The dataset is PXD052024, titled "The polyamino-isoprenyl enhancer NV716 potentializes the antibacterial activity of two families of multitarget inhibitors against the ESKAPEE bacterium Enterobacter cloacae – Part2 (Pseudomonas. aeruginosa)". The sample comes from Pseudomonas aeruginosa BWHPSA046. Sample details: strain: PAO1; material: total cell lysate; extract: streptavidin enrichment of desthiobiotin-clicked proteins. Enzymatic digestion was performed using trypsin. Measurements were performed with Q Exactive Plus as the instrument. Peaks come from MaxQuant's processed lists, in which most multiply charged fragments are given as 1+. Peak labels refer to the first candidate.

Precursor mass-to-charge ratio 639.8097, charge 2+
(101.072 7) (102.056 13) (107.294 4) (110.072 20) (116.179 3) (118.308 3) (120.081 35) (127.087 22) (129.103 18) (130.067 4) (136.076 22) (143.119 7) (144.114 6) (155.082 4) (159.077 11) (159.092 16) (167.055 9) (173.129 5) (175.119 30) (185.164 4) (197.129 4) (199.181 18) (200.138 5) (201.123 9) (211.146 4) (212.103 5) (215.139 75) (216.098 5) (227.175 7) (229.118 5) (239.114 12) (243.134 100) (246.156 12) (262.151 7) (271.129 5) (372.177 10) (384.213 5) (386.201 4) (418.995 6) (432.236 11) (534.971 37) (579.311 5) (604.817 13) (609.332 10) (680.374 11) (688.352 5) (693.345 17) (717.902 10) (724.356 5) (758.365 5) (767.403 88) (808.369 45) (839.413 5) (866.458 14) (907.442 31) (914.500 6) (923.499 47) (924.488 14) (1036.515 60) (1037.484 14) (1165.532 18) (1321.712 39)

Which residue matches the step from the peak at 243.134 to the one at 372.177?
Peak-to-peak difference 129.043; matches glutamate (E), residue mass 129.043.

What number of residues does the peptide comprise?
10 residues long.

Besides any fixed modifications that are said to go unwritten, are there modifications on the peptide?
None to report.

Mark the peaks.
[(175.12, "y1"), (246.16, "y2"), (432.24, "y3"), (693.35, "y5"), (808.37, "y6"), (907.44, "y7"), (1165.53, "y9"), (243.13, "b2"), (372.18, "b3"), (215.14, "a2"), (102.06, "imm. E"), (120.08, "imm. F"), (159.09, "imm. W")]

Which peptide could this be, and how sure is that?
IEEVDNFWAR, firm

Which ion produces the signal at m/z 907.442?
The annotation at m/z 907.442 is y7, which stands for the last 7 residues (VDNFWAR), charge 1+.